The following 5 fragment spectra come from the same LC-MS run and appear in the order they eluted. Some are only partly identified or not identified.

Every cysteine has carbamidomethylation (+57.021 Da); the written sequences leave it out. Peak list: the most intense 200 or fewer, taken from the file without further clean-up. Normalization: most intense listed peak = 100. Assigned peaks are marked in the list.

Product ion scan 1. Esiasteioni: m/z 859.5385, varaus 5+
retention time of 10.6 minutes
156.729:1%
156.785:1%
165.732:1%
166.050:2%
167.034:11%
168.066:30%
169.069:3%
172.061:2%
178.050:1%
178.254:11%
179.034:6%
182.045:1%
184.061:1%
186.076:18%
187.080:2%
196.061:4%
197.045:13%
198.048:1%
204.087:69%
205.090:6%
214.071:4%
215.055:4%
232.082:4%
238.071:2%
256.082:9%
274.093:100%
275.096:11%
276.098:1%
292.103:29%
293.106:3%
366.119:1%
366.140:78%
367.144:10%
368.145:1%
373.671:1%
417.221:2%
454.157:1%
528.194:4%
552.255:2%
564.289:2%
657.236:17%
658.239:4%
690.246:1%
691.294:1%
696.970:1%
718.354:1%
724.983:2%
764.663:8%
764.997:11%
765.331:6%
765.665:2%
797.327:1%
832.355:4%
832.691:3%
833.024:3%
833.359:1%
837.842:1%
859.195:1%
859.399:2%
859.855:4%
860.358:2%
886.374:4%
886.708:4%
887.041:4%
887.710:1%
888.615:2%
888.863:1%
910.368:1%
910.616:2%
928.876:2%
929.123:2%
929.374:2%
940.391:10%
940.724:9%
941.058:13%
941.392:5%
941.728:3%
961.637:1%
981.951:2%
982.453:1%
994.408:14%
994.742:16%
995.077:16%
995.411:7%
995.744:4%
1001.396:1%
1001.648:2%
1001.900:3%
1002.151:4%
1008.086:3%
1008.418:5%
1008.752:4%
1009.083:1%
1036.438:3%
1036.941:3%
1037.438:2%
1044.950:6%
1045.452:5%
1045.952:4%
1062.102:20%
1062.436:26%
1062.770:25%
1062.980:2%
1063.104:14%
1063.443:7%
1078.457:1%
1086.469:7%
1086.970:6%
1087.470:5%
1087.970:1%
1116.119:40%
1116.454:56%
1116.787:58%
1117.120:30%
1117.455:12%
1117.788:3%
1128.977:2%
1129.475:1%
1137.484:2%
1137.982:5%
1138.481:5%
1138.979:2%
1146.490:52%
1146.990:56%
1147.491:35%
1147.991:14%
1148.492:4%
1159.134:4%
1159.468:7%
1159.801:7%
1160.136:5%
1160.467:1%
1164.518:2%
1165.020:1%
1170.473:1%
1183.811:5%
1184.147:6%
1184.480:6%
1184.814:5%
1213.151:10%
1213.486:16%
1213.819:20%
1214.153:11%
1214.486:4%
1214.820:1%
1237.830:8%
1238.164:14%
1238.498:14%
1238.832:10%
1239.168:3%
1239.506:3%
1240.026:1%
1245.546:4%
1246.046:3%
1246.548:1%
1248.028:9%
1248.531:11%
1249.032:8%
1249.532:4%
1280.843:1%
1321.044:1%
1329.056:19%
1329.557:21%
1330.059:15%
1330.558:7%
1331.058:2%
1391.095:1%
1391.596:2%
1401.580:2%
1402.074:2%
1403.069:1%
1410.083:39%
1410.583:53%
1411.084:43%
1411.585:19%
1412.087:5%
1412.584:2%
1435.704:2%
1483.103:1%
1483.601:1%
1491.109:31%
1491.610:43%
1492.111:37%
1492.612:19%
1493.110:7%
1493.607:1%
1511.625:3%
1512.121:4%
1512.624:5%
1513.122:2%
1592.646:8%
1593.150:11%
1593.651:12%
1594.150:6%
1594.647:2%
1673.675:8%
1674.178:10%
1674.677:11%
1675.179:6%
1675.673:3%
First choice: unidentified
Precursor neutral mass: 4292.656 Da

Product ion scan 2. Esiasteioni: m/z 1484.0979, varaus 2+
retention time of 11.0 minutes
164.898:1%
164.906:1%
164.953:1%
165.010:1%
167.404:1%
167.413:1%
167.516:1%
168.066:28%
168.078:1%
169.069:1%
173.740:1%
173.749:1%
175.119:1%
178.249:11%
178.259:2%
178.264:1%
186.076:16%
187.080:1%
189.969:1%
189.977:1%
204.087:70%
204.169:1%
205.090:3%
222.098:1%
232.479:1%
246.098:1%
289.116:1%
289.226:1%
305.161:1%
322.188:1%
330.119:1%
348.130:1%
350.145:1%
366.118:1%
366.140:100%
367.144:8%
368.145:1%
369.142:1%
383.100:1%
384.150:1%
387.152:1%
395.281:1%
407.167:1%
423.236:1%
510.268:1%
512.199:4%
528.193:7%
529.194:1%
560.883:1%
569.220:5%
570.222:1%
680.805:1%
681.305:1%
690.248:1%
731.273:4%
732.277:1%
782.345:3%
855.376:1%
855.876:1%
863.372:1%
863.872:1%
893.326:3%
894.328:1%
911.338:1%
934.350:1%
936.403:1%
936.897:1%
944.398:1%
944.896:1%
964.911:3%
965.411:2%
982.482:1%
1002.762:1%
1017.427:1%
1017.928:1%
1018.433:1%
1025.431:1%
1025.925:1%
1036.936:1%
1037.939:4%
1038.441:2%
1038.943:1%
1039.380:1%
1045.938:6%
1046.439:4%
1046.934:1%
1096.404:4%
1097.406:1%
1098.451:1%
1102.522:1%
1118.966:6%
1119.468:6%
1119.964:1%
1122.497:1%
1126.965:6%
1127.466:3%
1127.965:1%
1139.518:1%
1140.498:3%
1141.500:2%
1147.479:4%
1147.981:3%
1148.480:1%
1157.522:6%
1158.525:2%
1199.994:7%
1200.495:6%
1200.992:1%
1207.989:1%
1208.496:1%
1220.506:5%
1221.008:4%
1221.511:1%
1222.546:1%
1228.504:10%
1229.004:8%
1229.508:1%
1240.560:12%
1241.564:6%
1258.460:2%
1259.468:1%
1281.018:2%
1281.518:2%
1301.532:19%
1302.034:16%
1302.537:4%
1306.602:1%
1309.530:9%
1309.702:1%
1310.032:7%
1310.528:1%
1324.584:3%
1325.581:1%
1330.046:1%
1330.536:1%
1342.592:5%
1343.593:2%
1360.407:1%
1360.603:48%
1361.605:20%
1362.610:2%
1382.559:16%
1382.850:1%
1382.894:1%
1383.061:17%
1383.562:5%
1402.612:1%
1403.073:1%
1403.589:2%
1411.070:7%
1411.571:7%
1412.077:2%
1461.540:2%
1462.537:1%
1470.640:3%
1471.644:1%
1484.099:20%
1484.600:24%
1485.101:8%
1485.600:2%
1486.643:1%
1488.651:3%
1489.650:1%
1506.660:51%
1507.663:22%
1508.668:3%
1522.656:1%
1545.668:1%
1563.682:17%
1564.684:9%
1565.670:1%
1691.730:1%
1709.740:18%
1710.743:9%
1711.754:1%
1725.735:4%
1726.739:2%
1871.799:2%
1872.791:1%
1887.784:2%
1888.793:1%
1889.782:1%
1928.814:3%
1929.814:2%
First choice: unassigned
Precursor neutral mass: 2966.181 Da

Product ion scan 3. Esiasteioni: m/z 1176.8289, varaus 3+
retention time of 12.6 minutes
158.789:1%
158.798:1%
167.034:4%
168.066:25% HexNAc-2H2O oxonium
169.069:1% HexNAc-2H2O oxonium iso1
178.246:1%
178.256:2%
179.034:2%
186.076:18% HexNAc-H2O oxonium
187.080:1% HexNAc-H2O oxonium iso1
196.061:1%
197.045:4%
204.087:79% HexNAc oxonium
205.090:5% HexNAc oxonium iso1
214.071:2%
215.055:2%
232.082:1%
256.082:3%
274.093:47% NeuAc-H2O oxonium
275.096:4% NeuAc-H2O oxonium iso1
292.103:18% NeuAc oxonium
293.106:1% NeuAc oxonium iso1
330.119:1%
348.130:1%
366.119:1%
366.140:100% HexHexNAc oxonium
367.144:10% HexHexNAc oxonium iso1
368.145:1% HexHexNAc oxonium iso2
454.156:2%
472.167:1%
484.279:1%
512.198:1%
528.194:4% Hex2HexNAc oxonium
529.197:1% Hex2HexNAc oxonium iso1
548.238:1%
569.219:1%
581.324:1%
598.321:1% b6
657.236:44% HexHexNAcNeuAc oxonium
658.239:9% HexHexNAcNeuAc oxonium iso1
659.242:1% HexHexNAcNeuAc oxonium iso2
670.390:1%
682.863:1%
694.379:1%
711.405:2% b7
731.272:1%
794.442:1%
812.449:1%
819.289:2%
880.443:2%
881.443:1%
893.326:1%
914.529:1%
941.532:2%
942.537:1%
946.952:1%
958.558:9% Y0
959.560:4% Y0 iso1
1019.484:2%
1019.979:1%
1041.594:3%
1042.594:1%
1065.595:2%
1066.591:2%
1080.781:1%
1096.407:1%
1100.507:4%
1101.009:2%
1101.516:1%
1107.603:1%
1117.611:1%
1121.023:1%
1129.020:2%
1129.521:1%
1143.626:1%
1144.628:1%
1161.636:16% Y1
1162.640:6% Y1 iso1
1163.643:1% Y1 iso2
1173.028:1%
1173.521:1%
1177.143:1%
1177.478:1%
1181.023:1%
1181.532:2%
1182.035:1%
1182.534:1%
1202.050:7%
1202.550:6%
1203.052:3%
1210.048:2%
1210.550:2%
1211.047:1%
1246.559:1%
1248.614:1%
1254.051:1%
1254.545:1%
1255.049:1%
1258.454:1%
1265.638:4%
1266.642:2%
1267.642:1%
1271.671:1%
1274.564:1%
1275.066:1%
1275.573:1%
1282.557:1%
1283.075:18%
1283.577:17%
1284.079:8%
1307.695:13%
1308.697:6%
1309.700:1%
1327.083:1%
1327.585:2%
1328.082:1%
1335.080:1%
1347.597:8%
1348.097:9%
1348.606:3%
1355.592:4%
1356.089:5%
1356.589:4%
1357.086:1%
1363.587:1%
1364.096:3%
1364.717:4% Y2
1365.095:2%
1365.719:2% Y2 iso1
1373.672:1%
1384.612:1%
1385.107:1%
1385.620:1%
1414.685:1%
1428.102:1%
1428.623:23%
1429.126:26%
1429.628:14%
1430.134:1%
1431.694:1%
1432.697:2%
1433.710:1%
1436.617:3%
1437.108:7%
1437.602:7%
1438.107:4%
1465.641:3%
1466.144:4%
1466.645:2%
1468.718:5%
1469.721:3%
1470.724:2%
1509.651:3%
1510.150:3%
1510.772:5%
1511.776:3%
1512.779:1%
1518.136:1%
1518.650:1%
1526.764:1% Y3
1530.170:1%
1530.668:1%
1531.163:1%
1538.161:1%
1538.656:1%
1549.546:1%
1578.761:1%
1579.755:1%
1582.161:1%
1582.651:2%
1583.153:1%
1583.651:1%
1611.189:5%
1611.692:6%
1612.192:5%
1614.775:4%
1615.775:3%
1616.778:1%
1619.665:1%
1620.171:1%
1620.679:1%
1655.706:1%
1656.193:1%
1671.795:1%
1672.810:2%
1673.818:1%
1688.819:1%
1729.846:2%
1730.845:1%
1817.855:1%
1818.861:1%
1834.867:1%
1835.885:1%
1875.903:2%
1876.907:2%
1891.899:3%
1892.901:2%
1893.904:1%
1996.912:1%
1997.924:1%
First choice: TPLTANITK carrying about 2570 Da of N-glycan of unsettled composition, probable
Precursor neutral mass: 3527.465 Da

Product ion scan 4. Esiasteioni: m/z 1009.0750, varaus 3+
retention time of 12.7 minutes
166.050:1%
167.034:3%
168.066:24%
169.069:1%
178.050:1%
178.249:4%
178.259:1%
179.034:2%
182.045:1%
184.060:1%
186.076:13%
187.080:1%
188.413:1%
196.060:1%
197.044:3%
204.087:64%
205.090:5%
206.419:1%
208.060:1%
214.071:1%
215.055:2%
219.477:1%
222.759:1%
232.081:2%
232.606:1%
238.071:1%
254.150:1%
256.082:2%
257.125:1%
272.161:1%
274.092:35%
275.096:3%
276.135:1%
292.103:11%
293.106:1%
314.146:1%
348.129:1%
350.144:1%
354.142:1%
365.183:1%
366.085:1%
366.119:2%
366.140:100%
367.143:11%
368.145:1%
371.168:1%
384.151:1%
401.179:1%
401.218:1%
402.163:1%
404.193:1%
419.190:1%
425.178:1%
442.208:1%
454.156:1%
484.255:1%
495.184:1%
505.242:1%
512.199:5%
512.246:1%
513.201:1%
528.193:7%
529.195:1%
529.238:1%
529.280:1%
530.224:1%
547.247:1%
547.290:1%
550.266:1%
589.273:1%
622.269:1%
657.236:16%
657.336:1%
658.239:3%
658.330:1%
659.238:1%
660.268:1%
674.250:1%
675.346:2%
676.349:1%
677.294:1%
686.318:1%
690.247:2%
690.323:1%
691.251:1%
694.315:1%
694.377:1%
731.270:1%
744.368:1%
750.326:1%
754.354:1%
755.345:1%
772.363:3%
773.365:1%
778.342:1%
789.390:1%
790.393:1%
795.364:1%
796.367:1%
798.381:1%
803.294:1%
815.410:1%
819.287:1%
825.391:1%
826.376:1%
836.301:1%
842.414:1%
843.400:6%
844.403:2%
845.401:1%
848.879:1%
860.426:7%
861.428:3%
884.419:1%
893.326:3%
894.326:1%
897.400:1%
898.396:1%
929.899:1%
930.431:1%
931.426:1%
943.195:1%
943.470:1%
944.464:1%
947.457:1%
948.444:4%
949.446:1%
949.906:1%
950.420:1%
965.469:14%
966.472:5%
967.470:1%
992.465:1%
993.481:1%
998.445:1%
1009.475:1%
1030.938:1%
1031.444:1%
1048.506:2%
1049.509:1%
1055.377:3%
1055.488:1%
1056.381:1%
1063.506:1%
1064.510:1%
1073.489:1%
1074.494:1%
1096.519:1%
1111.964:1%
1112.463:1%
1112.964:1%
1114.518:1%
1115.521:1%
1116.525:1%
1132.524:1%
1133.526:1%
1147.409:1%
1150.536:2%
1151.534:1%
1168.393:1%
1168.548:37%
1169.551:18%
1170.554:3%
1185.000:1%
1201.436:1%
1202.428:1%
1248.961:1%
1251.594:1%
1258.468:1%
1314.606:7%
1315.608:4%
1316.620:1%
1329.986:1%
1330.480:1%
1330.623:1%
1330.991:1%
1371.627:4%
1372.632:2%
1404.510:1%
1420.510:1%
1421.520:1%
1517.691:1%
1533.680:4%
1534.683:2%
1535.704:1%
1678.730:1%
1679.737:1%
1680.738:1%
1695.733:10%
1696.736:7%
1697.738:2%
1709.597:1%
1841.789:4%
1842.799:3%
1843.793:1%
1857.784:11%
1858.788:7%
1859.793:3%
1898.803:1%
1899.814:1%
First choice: no peptide assigned
Precursor neutral mass: 3024.203 Da

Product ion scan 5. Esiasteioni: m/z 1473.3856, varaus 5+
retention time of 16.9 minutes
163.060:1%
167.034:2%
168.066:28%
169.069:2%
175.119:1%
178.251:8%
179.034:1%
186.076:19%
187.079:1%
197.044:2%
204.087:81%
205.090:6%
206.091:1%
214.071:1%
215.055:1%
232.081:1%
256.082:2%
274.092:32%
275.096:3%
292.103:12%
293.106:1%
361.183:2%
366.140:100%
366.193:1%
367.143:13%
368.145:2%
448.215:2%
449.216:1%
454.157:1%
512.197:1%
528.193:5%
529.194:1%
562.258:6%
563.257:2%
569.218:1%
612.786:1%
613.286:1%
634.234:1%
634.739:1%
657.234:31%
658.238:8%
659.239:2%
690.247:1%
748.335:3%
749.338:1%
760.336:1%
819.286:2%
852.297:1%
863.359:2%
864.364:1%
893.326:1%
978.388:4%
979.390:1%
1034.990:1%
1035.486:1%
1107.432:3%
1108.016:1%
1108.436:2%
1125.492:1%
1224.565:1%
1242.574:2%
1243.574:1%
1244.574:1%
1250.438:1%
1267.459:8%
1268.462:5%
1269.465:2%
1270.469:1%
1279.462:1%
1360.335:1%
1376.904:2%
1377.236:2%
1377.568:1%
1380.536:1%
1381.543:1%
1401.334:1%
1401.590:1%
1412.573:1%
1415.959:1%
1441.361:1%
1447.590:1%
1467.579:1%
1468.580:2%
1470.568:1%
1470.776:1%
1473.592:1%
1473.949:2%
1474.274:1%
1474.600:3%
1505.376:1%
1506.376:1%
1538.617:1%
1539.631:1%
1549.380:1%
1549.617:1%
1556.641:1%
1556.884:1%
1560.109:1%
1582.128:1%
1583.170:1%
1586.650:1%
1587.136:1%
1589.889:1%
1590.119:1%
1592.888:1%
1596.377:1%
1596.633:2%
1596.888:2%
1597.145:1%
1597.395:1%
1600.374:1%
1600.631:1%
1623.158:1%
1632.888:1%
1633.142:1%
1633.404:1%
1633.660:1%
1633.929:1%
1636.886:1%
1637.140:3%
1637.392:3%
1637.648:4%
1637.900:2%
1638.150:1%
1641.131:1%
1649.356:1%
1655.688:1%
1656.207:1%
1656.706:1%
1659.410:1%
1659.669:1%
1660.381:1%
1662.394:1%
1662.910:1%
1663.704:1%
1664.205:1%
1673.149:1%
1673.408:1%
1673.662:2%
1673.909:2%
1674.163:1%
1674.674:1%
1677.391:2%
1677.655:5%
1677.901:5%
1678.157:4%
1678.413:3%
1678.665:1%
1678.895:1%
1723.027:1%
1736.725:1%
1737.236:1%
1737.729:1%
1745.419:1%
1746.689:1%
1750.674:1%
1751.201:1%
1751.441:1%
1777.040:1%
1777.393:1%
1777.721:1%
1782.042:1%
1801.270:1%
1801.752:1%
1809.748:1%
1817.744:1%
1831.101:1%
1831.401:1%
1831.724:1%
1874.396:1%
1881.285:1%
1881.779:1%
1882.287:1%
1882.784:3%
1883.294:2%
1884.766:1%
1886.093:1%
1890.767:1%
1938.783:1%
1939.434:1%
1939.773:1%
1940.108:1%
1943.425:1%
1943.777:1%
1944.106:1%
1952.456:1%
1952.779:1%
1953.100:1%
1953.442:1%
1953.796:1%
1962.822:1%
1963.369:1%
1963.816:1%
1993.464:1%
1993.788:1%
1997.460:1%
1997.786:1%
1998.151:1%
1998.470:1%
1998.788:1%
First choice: unassigned
Precursor neutral mass: 7361.892 Da

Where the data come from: Taxonomy: Homo sapiens. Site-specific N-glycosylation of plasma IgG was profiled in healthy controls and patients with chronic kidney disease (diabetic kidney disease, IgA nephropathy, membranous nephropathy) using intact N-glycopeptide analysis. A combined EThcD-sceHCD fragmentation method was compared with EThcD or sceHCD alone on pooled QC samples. Proteins were proteolysed with trypsin. Acquired on Orbitrap Fusion Lumos with HCD.